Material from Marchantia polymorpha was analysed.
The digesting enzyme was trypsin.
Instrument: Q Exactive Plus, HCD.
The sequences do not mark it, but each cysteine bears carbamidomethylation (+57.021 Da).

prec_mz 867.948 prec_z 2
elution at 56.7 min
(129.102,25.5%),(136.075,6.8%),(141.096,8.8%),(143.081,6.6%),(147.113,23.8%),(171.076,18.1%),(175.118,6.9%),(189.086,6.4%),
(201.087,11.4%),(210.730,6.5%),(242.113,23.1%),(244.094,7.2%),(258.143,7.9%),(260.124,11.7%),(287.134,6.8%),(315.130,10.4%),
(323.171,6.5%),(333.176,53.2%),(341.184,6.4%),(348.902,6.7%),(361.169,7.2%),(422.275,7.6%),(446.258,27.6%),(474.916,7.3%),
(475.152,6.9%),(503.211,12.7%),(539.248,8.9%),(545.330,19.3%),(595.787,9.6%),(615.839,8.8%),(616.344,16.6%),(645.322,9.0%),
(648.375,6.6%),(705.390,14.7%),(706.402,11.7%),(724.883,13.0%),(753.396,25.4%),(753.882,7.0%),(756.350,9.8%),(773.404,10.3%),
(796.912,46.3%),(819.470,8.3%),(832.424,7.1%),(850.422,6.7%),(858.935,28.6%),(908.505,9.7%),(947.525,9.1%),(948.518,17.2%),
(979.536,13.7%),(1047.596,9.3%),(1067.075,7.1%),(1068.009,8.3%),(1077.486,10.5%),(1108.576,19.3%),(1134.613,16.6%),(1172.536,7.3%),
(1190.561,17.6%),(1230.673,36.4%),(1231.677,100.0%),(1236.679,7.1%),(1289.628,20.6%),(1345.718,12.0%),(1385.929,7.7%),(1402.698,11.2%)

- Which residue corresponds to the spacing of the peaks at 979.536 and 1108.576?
  The spacing comes out at 129.040. That corresponds to glutamate (E), residue mass 129.043.

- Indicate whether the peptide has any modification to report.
  No, there is none to report.

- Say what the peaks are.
  - y1, 147.11
- y3, 333.18
- y4, 446.26
- y5, 545.33
- y8, 908.51
- y9, 979.54
- y10, 1108.58
- y11, 1236.68
- y13²⁺, 724.88
- y14²⁺, 753.40
- y15²⁺, 796.91
- y16²⁺, 832.42
- b2, 143.08
- b4, 287.13
- b8, 756.35
- b11, 1077.49
- b11²⁺, 539.25
- b12, 1190.56
- b12²⁺, 595.79
- b13, 1289.63
- b13²⁺, 645.32
- b14, 1402.70
- y1-H2O, 129.10
- y2-H2O, 258.14
- b12-H2O, 1172.54
- precursor-H2O²⁺, 858.94
- EA internal, 201.09
- SGP internal, 242.11
- PDK internal, 341.18
- Y immonium, 136.08

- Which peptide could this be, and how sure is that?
  * AASGPDKEASYIVIGEK - near certain, 99%

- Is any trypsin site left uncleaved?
  1 left uncut: after K7.

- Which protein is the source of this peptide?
  ATP synthase subunit gamma, mitochondrial (Mp_7g05150, A0AAF6BWB4), residues 143 to 159 (not unique: other genes encoding it, 3).

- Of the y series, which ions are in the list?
  y1, y3, y4, y5, y8, y9, y10, y11, y13, y14, y15 and y16.